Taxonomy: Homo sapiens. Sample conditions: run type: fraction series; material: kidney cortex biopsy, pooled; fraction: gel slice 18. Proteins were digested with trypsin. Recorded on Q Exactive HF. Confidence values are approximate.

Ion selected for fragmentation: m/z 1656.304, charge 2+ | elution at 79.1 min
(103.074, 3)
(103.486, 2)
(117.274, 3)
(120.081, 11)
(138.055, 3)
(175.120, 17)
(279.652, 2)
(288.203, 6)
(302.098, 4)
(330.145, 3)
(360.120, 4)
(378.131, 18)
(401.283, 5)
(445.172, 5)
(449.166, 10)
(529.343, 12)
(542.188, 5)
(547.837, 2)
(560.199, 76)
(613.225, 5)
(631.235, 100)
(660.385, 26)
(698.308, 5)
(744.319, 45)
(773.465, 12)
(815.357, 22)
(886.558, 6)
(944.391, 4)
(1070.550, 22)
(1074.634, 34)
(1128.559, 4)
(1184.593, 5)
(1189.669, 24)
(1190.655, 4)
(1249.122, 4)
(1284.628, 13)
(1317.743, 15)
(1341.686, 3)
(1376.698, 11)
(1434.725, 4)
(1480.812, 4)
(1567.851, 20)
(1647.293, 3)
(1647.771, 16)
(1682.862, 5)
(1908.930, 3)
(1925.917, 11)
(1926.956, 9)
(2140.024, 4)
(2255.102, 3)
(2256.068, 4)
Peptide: (pyro)-QAFDDAIAELDTLNEDSYKDSTLIMQLLR [high, 99%]
Modifications: cyclisation to pyroglutamate on the N-terminus | Chemical formula: C144H227N35O52S | Theoretical neutral mass: 3310.5915 Da | Intensity explained: 89% | Bond coverage: 22 of 28 | Protein match: 14-3-3 protein eta (YWHAH, Q04917) | Position in protein: 199-227 | Organism: Homo sapiens
Fragment matches:
- 120.081: Imm-F
- 175.120: y_1
- 288.203: y_2
- 302.098: DDA internal
- 330.145: b_3
- 378.131: FDD internal
- 401.283: y_3
- 445.172: b_4
- 449.166: AFDD internal
- 529.343: y_4
- 542.188: b_5-H2O
- 560.199: b_5
- 613.225: b_6-H2O
- 631.235: b_6
- 660.385: y_5
- 744.319: b_7
- 773.465: y_6
- 815.357: b_8
- 886.558: y_7
- 944.391: b_9
- 1070.550: y_18^2+
- 1074.634: y_9
- 1184.593: y_20^2+
- 1189.669: y_10
- 1249.122: y_21^2+
- 1284.628: y_22^2+
- 1317.743: y_11
- 1376.698: y_24^2+
- 1480.812: y_12
- 1567.851: y_13
- 1647.293: parent-H2O^2+
- 1647.771: parent-NH3^2+
- 1682.862: y_14
- 1908.930: y_16-NH3
- 2255.102: y_19